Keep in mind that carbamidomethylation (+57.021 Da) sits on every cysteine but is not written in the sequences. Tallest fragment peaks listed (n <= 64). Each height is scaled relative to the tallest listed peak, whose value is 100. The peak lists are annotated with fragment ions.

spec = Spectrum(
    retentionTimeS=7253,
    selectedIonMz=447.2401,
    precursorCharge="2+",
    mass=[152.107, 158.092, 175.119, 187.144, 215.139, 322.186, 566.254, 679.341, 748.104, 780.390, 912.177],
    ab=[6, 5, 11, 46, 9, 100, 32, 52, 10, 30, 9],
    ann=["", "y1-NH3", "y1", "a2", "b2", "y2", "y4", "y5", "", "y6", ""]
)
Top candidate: LTIEDFR - 0.99
Bonds covered: 5 of 6
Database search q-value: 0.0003
Residues the ladder does not order: E4-D5

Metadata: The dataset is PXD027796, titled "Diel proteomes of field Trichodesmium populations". Field populations of the nitrogen-fixing cyanobacterium Trichodesmium were sampled over a diel cycle in the subtropical Atlantic to follow day-night oscillations of the proteome. Colonies were collected in biological triplicate at several time points, and the study asks how photosynthesis and nitrogen fixation can occur together during the day. Recorded for this sample: organism: Trichodesmium; material: colonies of mixed morphology; setting: open ocean surface, subtropical Atlantic; extract: SDS protein extract, tryptic digest. Proteins were cut into peptides with trypsin. The measurements were made on Q Exactive HF.